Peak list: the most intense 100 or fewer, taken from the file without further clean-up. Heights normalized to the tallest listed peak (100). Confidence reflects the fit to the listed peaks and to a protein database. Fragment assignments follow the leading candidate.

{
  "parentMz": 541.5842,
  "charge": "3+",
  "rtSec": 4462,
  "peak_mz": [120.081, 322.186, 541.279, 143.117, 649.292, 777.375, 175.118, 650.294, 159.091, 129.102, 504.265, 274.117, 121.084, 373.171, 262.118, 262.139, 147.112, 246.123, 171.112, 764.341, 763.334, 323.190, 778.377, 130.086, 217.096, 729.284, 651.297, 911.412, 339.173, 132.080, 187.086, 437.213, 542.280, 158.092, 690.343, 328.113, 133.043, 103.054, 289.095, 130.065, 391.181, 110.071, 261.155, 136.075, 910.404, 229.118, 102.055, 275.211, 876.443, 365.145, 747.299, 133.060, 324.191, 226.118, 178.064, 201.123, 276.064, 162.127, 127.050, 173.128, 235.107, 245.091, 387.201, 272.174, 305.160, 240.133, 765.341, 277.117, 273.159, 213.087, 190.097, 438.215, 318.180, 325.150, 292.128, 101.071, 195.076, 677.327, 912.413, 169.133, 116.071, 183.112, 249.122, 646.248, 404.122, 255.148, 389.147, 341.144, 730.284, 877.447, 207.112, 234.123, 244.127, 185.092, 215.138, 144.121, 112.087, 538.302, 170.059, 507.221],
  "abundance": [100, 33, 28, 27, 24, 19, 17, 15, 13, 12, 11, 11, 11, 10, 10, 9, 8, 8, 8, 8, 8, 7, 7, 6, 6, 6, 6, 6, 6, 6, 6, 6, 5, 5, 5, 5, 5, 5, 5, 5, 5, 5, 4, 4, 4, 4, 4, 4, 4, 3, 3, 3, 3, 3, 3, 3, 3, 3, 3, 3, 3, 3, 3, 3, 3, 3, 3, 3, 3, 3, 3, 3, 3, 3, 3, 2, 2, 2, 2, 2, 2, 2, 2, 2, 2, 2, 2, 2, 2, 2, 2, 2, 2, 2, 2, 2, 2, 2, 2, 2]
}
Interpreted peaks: [(101.071, "imm Q"), (102.055, "imm E"), (129.102, "y1-H2O"), (130.086, "y1-NH3"), (133.043, "imm C(cam)"), (147.112, "y1"), (159.091, "imm W"), (187.086, "y3-H2O++"), (201.123, "a2"), (229.118, "b2"), (244.127, "y2-H2O"), (262.139, "y2"), (373.171, "y3-H2O"), (387.201, "int. SWI"), (389.147, "b3"), (391.181, "y3"), (404.122, "int. DC(+57.02)Q"), (504.265, "y4"), (646.248, "b5"), (690.343, "y5"), (729.284, "b6-H2O"), (730.284, "b6-H2O isotope"), (747.299, "b6"), (777.375, "y6"), (778.377, "y6 isotope"), (876.443, "y7"), (877.447, "y7 isotope")]
What it could be: {"IDC(+57.02)QETVSWIEDK": "confident"}
PTMs: carbamidomethylation on C3; Error: +0.9 ppm; Share of listed intensity explained: 24%; Cleavages seen: 10 of 12; Precursor neutral mass: 1621.731 Da; Order not fixed by the main ion series: I1-D2, Q4-E5
Likely co-fragmented peptide: GLFNPDDFR (2+), giving b2 171.112, y1 175.118, b3 318.180, y2 322.186, y3 437.213, y5 649.292, y6 763.334, y7 910.404

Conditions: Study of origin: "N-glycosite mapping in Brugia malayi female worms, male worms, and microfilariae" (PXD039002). The biological source of the sample is Brugia malayi. Recorded for this sample: material: microfilariae; time: microfilariae; treatment: PNGase F deglycosylation in 18O water; extract: total tryptic peptides (no enrichment). The proteins underwent trypsin digestion. MS2 spectra: HCD, acquired on Q Exactive.